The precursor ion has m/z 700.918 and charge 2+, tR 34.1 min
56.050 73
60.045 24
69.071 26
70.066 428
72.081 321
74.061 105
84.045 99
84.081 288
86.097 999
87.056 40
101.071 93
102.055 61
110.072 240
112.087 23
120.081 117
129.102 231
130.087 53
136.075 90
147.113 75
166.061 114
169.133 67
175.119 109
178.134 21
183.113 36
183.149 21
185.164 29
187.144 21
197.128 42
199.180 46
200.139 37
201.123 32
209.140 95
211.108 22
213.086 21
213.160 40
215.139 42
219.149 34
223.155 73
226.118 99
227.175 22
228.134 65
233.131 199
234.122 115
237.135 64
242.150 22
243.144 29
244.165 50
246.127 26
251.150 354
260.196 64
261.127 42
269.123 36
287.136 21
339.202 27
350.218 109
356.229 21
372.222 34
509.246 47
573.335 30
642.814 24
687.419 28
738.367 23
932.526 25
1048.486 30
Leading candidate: LNKLEDTITLIK [0.90]
Modified residues: none | Molecular formula: C63H113N15O20 | Monoisotopic mass: 1399.8286 Da | Explained intensity: 37% | Bonds covered: 5 of 11 | Protein match: Protein arginine N-methyltransferase 3 (PRMT3, O60678) | Organism: Homo sapiens | Order not fixed by the main ion series: L1-N2, E5-L10
Peaks accounted for:
imm(T) 74.06
imm(E-H2O) 84.05
imm(K-NH3) 84.08
imm(L/I) 86.10
imm(N) 87.06
imm(E) 102.06
y1-H2O 129.10
y1-NH3 130.09
y1 147.11
a2 200.14
b2-NH3 211.11
b2 228.13
y2 260.20
b3-NH3 339.20
b3 356.23
y8 932.53

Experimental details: Species: Homo sapiens. Digestion enzyme: trypsin. These are HCD spectra acquired on Q Exactive HF.